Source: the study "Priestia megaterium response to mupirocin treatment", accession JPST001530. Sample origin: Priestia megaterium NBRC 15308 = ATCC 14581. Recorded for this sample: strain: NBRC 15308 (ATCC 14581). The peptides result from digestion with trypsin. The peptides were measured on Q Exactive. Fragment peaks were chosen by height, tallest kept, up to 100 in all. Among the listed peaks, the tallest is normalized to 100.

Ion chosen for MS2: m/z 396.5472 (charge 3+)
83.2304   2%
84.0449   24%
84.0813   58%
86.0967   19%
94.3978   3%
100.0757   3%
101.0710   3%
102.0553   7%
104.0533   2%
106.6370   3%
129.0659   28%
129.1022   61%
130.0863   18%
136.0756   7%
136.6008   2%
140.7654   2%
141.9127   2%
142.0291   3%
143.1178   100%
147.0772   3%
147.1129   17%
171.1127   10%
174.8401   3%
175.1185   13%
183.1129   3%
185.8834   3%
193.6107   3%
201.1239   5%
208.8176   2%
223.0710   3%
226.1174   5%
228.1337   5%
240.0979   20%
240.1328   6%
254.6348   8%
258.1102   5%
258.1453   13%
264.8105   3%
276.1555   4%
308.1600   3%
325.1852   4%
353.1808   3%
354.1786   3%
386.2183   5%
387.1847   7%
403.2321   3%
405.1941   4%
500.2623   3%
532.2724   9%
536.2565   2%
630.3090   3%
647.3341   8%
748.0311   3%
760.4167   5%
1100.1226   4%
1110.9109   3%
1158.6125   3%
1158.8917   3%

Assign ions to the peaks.
147.1129 y1+, 276.1555 y2+, 405.1941 y3+, 647.3341 y5+, 760.4167 y6+, 171.1127 b2+, 129.1022 y1-H2O+, 130.0863 y1-NH3+, 258.1453 y2-H2O+, 387.1847 y3-H2O+, 630.3090 y5-NH3+, 500.2623 y8-H2O++, 143.1178 a2+, 84.0449 imm(E-H2O), 84.0813 imm(K-NH3), 86.0967 imm(L/I), 101.0710 imm(Q), 102.0553 imm(E)

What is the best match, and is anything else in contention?
AVEQINKEEK (99%)

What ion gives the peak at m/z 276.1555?
It is y2+ at m/z 276.1555: the last 2 residues (EK), charge 1+.

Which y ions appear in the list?
y1, y2, y3, y5 and y6.

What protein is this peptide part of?
Ribonuclease M5 (rnmV, A0A0B6AM62), residues 175 to 184.

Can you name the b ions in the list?
b2.